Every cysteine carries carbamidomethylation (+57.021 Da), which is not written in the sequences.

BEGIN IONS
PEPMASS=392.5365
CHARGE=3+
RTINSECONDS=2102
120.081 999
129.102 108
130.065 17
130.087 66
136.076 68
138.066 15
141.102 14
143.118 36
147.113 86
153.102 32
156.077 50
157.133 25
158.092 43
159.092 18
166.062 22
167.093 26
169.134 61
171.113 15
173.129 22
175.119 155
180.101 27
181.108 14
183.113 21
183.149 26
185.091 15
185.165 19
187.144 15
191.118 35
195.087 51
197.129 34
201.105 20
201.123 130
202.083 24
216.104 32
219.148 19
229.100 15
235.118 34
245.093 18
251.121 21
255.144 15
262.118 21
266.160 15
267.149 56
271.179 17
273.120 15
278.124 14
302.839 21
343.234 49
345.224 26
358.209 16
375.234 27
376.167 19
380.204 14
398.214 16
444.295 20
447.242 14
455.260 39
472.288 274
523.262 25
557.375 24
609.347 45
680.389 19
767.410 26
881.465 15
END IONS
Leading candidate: FFNSAHPSLR
Confidence in the match: almost certain, 99%
Other contenders: none found
Modifications: none; Monoisotopic mass: 1174.5883 Da; Error: -0.6 ppm; Intensity explained: 61%; Source protein: DUF2169 domain-containing protein (PMI1119, B4ETQ1); Position in protein: 246-255; Organism: Proteus mirabilis; Observed mass: 1174.588 Da; Order not shown by the fragments: S8-L9
Ions assigned: 175.119 [y1 +R] | 375.234 [y3 +SL] | 472.288 [y4 +P] | 609.347 [y5 +H] | 680.389 [y6 +A] | 767.410 [y7 +S] | 881.465 [y8 +N] | 158.092 [y1-17] | 271.179 [y2-17] | 358.209 [y3-17] | 455.260 [y4-17] | 267.149 [a2] | 173.129 [SL-28 internal] | 183.113 [SL-18 internal] | 185.091 [PS internal] | 201.123 [SL internal] | 202.083 [NS internal] | 235.118 [HP internal] | 262.118 [FN internal] | 273.120 [NSA internal] | 120.081 [Imm-F]

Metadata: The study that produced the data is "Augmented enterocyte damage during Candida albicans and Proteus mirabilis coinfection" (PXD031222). The study's record names Candida albicans and Proteus mirabilis HI4320. Sample details: strain: HI4320; medium: KBM cell culture medium; treatment: none (unconditioned medium); time: 5 h. The peptides result from digestion with trypsin. Acquired on Q Exactive HF.